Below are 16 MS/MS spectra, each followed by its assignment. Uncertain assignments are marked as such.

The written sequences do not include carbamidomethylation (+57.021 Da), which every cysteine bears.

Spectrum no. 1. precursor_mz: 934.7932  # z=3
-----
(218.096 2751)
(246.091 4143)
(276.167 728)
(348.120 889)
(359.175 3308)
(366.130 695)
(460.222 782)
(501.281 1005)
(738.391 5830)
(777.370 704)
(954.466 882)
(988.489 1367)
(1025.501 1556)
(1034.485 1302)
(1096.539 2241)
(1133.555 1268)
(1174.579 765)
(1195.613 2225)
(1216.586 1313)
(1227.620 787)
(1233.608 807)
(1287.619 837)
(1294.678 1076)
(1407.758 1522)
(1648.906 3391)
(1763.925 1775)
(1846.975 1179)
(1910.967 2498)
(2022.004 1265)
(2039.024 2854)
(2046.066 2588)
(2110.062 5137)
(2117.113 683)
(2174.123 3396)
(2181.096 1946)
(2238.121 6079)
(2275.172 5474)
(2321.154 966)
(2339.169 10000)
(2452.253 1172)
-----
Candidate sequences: no confident match

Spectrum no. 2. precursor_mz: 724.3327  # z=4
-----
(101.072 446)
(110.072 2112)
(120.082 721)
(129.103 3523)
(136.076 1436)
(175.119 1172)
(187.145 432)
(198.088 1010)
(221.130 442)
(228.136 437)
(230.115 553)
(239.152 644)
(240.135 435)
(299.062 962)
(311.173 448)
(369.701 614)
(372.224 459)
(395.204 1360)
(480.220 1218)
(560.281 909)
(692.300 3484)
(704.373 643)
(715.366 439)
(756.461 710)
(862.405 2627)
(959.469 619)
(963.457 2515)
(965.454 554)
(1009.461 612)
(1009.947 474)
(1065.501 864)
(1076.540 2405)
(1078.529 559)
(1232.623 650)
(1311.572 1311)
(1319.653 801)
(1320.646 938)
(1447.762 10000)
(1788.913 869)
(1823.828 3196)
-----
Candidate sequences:
* QKGETFADGHGQVLDTNRDWEDGYR: uncertain
Identified fragments:
y15 1823.828
imm(H) 110.072
imm(Y) 136.076
y3 395.204
y10 1311.572
y1 175.119
imm(F) 120.082
b2-H2O 239.152
y17 2+ 1009.461
a1 101.072
b2-NH3 240.135

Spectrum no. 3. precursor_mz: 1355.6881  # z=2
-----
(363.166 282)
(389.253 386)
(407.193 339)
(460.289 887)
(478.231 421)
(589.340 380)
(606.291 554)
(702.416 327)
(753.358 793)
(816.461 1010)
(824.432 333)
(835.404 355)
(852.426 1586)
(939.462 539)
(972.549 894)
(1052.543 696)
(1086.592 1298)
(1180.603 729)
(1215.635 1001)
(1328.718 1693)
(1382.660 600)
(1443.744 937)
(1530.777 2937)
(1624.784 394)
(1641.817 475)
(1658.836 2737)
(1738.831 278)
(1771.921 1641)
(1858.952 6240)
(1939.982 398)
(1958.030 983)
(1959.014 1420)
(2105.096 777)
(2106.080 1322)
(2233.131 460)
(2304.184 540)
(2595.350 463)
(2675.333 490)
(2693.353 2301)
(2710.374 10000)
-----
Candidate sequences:
* DKYAQFVSLQSDLENGVNLEATIR: secure
Modified residues: none
Identified fragments:
precursor 2710.374
y17 1858.952
y14 1530.777
y15 1658.836
y12 1328.718
y16 1771.921
b7 852.426
y10 1086.592
y7 816.461
y11 1215.635
y18 1958.030
y13 1443.744
y9 972.549
y4 460.289
b6 753.358
y19 2105.096
b10 1180.603
b9 1052.543
b12 1382.660
b5 606.291
y21 2304.184
b8 939.462
y15-NH3 1641.817
y23 2595.350
y20 2233.131
b4 478.231
b14 1624.784
y3 389.253
b7-NH3 835.404
b3 407.193
a7 824.432
y6 702.416
YAQ internal 363.166
b15 1738.831

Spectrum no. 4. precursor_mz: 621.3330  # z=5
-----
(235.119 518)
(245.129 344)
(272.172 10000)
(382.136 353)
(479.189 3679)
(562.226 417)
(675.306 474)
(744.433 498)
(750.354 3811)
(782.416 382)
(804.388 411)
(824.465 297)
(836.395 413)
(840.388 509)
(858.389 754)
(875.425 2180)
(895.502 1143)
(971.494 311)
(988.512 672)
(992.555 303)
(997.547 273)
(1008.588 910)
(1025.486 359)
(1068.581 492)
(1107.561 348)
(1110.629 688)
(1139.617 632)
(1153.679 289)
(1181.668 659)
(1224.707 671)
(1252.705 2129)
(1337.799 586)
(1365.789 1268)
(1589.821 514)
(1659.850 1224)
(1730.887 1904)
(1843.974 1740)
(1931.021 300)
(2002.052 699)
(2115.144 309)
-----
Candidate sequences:
* TVINFDNAIIAAGSRPIELPFIPHEDPR: probable
Modified residues: none
Identified fragments:
y2 272.172
y6 750.354
PHED internal 479.189
b8 875.425
y18 2002.052
b9 988.512
PH internal 235.119
b7 804.388
HED internal 382.136
y9 1107.561
PF internal 245.129
y19 2115.144
y17 1931.021

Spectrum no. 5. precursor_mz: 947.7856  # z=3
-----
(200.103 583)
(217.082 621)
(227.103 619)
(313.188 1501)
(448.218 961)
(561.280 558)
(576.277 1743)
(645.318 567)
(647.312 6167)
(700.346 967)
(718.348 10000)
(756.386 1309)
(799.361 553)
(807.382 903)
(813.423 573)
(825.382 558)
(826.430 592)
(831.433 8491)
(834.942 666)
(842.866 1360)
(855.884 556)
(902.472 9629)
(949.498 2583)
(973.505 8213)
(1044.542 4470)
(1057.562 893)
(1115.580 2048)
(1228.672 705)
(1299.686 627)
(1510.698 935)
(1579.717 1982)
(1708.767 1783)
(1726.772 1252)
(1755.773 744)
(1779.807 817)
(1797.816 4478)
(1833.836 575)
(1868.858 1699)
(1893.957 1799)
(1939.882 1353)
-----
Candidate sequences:
* LAQMQQLSHQTDESEAAAAIAAQTGDR: secure
Modified residues: none
Identified fragments:
y7 718.348
y9 902.472
y8 831.433
y10 973.505
y6 647.312
b16 1797.816
y11 1044.542
y12 1115.580
b14-H2O 1579.717
b15-H2O 1708.767
y5 576.277
b17 1868.858
b3 313.188
b18 1939.882
b15 1726.772
b6 700.346
y4 448.218
b13 1510.698
b16-H2O 1779.807
TD internal 217.082
AQ internal 200.103
b7 813.423
b14 2+ 799.361

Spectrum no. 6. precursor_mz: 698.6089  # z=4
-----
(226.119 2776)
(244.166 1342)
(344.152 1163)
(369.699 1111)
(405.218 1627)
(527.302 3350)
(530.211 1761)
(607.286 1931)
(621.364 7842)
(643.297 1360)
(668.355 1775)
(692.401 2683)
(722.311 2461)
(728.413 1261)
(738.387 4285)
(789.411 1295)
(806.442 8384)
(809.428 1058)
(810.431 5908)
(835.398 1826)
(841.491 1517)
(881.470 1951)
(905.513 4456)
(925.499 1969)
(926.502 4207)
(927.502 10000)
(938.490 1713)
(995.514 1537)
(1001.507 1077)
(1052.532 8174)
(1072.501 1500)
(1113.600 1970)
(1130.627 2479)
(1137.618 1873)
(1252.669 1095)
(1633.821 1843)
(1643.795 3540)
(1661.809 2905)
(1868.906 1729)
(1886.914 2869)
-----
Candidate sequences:
* ADLDDIKDGKDFGIGTPQVNAPYTLK: probable
Modified residues: none
Identified fragments:
y7 806.442
y5 621.364
y8 905.513
b16-H2O 1643.795
b16 1661.809
b18 1886.914
y6 692.401
y10 1130.627
y10-NH3 1113.600
a16 1633.821
b5 530.211
b18-H2O 1868.906
b6 643.297
y7-NH3 789.411

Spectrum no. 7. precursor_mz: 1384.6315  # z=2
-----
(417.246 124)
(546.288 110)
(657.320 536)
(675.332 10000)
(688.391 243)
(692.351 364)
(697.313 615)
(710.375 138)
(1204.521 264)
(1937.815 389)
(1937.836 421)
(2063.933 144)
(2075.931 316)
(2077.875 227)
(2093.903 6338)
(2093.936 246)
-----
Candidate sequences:
* EAPVPNLWHGWFSENVDDDTSPQK: uncertain
Identified fragments:
y6 675.332
y6-H2O 657.320
b18-H2O 2075.931
b18 2093.936

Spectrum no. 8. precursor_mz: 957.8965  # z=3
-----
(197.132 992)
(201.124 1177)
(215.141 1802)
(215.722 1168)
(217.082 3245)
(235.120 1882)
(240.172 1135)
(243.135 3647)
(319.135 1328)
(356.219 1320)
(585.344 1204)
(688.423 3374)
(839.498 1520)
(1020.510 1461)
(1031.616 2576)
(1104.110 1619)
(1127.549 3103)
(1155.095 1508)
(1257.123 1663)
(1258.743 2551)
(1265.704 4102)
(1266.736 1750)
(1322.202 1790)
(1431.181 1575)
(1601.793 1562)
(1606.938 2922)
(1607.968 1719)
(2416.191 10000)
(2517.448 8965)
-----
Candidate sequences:
* IEIPVLPLRDVVVYPHMVIPLFVGR: probable
Modified residues: none
Identified fragments:
y11 1265.704
b2 243.135
y6 688.423
b14 1606.938
y9 1031.616
y22 2+ 1258.743
a2 215.141
y19 2+ 1104.110
y22 3+ 839.498
b3 356.219

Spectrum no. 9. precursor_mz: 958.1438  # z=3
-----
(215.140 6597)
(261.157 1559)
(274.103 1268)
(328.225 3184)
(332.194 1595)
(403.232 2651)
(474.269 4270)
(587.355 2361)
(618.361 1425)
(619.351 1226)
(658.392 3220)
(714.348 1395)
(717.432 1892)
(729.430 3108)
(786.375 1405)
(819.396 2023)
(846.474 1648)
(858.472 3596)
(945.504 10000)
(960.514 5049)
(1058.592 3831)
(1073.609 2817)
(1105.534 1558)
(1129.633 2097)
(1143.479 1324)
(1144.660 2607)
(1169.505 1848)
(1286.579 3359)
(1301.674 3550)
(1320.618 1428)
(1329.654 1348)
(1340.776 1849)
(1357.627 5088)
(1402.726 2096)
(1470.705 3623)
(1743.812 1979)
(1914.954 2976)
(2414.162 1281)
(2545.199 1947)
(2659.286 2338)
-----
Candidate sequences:
* TLLMDEQNHGFALTGDALSEAAIAAANK: secure
Modified residues: none
Identified fragments:
y10 945.504
b2 215.140
b12 1357.627
y5 474.269
y11 1058.592
b13 1470.705
y9 858.472
y14 1301.674
b11 1286.579
y7 658.392
b3 328.225
y8 729.430
y4 403.232
y6 587.355
y12 1129.633
y15 1402.726
b16 1743.812
y25 2545.199
y3 332.194
y2 261.157
y26 2+ 1329.654
y24 2414.162
TGD internal 274.103

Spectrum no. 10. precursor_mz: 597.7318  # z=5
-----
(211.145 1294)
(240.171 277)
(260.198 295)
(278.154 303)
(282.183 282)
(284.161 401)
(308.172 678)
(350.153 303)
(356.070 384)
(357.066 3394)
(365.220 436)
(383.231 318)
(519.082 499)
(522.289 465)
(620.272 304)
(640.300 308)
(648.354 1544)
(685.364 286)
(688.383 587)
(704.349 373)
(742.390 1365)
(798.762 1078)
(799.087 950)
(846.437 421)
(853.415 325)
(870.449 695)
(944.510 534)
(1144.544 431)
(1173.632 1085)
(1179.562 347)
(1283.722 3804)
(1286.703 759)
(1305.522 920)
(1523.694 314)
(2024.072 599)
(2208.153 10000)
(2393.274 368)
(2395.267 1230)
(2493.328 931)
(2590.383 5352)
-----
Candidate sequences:
* ALPLPVSVPSHCALMKPAADKLAVELEK: probable
Modified residues: only the fixed ones
Identified fragments:
y20 2208.153
y24 2590.383
y12 1283.722
LP internal 211.145
y22 3+ 798.762
y23 2493.328
y24-H2O 2+ 1286.703
y18 2024.072
y6 688.383
PVS internal 284.161
PVSV internal 383.231
b3 282.183

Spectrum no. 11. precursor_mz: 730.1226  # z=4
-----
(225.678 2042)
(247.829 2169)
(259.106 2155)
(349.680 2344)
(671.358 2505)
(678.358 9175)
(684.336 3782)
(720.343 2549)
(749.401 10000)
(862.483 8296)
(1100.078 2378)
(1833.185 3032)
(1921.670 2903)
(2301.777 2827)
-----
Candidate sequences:
* APALMAGHSLGEYSALVCAGVIAFADAVR: uncertain
Identified fragments:
y7 749.401
y6 678.358
y8 862.483
b14-H2O 2+ 684.336

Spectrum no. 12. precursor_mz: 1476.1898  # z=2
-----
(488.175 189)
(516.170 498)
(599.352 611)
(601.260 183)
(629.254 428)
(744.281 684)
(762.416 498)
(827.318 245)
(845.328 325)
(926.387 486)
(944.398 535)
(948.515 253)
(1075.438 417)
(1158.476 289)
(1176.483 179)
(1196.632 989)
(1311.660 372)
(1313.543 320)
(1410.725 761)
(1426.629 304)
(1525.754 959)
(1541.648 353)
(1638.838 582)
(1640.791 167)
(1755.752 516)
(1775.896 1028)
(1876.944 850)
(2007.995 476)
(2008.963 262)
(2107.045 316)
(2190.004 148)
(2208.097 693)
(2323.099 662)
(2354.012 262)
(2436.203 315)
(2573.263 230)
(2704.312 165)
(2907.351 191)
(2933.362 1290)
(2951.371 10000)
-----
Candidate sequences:
* SCMHLDTVMTHIDVDTFSVYPEVVR: secure
Modified residues: only the fixed ones
Identified fragments:
precursor 2951.371
y15 1775.896
y10 1196.632
y13 1525.754
y16 1876.944
y12 1410.725
y19 2208.097
b6 744.281
y5 599.352
y14 1638.838
b8 944.398
b15 1755.752
y6 762.416
b4 516.170
b8-H2O 926.387
y17 2007.995
b5 629.254
b9 1075.438
y11 1311.660
b13 1541.648
b7 845.328
b11 1313.543
y18 2107.045
y21 2436.203
b12 1426.629
b10-H2O 1158.476
y8 948.515
b7-H2O 827.318
y22 2573.263
a4 488.175
a5 601.260
b10 1176.483
y23 2704.312

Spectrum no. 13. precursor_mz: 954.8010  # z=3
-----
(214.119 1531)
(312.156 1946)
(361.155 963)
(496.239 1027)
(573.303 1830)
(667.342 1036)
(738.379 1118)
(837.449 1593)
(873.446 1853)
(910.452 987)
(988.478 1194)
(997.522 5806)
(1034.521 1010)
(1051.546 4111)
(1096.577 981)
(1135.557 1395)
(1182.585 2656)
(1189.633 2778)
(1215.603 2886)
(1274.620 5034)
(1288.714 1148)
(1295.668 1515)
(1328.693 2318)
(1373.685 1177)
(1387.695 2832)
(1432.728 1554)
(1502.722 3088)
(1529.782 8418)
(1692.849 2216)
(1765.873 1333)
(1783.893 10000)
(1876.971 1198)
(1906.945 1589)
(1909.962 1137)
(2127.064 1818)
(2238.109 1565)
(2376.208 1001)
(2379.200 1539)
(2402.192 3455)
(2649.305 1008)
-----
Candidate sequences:
* GVGM(ox)VFQSYALYPHLSVAENMSFGLK as its M+1 isotope: probable
Modified residues: oxidation on M4
Identified fragments:
y14 1529.782
y21 2402.192
y11 1182.585
y15 1692.849
y19 2127.064
y20-NH3 2238.109
y13 1432.728
b3 214.119
y12 1295.668
y17 1876.971
b4 361.155

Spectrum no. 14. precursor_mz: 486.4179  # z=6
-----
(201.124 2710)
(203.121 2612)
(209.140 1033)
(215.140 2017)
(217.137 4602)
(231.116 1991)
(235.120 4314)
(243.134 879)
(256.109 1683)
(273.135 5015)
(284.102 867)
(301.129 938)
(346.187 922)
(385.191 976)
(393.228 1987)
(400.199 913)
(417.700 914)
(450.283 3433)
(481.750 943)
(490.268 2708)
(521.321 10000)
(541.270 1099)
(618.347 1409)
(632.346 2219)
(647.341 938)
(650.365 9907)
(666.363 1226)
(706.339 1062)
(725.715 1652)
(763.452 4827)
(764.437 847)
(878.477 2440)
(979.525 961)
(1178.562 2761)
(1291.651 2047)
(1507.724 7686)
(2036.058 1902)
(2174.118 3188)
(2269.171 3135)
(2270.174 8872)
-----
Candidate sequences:
* NWVMIPHVTHFDKTDITDLEAFRK: probable
Modified residues: none
Identified fragments:
y4 521.321
y5 650.365
y19 2270.174
a2 273.135
y6 763.452
PH internal 235.120
y3 450.283
VT internal 201.124
y8 2+ 490.268
VM-CO internal 203.121
y7 878.477
y5-H2O 632.346
y11-NH3 1291.651
IT internal 215.140
VM internal 231.116
y17 2036.058
y8 979.525
y8-NH3 2+ 481.750
b2 301.129
b3 400.199
LE internal 243.134
b2-NH3 284.102

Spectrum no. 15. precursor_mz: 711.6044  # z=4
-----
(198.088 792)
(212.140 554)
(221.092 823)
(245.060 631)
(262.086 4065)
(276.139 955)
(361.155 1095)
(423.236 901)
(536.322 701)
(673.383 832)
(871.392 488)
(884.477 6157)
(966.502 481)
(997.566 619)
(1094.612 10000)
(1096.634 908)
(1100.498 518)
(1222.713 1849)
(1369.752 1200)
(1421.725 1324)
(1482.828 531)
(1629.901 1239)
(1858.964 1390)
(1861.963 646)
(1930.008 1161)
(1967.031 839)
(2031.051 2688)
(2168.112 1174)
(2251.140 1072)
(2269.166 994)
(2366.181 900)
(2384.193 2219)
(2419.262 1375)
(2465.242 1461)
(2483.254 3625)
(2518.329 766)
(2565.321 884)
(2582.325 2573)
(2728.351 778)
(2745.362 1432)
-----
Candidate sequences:
* NM(ox)VVDTHTANDFIM(ox)KPLPNHLFTR: secure
Modified residues: oxidation on M2 and oxidation on M14
Identified fragments:
y9 1094.612
y7 884.477
b2 262.086
y21 2483.254
y17 2031.051
y22 2582.325
y20 2384.193
y10 1222.713
y21-H2O 2465.242
y15 1858.964
y21-CH4SO 2419.262
y13 1629.901
y11 1369.752
y18 2168.112
y16 1930.008
b3 361.155
y19-H2O 2251.140
y19 2269.166
M(ox)K internal 276.139
y3 423.236
y20-H2O 2366.181
y22-NH3 2565.321
y5 673.383
b2-CH4SO 198.088
y22-CH4SO 2518.329
y4 536.322
b2-NH3 245.060
y8 997.566
y12 1482.828

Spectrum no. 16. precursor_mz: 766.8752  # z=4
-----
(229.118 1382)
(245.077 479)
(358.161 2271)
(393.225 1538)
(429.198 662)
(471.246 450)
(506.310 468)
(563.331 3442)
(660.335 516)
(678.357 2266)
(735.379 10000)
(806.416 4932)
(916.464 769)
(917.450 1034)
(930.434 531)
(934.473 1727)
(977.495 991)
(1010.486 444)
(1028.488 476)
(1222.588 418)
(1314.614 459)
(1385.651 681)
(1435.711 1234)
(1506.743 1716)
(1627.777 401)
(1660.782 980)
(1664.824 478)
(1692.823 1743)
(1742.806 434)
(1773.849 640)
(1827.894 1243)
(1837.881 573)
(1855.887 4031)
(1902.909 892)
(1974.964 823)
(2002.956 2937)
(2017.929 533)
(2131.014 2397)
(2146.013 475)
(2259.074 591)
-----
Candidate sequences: no confident match

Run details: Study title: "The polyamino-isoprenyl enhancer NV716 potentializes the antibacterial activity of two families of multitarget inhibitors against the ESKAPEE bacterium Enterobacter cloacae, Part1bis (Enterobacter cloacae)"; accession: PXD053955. Sample: Enterobacter cloacae. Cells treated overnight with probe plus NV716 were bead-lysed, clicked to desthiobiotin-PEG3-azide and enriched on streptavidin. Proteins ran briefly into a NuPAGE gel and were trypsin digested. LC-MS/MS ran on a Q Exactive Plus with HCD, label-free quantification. Protein cleavage by trypsin. Spectra from Q Exactive Plus. Fragment peaks have been charge-reduced to 1+ wherever their charge could be determined.